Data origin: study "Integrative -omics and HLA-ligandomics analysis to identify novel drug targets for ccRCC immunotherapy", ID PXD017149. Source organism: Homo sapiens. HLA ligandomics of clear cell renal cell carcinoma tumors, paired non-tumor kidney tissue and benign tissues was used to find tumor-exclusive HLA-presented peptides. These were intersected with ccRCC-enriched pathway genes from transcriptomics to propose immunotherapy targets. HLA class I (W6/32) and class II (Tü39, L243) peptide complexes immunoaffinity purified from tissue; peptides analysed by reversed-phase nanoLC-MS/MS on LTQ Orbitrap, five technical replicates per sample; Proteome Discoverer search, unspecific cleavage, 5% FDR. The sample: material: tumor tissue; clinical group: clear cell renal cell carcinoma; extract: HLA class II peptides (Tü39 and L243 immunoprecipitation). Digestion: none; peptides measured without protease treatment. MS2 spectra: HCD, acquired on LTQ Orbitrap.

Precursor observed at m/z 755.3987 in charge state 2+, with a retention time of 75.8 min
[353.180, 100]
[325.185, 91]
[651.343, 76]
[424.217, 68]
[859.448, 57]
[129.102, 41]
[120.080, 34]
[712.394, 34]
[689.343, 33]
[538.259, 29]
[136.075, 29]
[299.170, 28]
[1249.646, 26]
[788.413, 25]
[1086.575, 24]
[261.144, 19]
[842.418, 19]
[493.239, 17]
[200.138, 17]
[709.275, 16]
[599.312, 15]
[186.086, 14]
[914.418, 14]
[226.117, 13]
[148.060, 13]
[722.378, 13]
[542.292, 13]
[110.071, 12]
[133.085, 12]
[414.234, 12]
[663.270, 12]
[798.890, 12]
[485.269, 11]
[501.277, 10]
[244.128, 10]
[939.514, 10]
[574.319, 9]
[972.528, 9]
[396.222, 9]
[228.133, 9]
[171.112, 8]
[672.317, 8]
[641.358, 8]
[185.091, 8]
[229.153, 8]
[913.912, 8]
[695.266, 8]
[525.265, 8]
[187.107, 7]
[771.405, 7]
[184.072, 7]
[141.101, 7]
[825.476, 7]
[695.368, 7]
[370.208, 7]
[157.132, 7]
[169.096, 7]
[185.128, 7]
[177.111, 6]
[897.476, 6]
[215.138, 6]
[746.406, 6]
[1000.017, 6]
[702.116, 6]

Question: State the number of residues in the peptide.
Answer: It has 15 residues.

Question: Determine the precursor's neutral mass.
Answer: (m/z − 1.00728) × 2 = 1508.783 Da.

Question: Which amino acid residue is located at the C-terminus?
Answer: E (glutamate).

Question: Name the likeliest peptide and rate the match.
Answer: (pyro)-QGALANIAVDKANLE
Reliability: confident, 99%

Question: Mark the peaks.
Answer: b4 (353.180) | a4 (325.185) | b7 (651.343) | b5 (424.217) | y8 (859.448) | y6 (689.343) | b6 (538.259) | int. LAN (299.170) | b13 (1249.646) | y7 (788.413) | y10 (1086.575) | y2 (261.144) | y8-NH3 (842.418) | int. KA (200.138) | int. AN (186.086) | y1 (148.060) | b8 (722.378) | int. AVDK (414.234) | int. DK (244.128) | y5 (574.319) | y9 (972.528) | a5 (396.222) | int. NI (228.133) | int. AV (171.112) | y6-NH3 (672.317) | int. ALAN (370.208) | int. AL-CO (157.132) | int. AL (185.128)

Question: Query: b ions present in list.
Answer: b4, b5, b6, b7, b8 and b13.

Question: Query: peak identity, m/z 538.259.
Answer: m/z 538.259 = b6; the first 6 residues (QGALAN), charge 1+.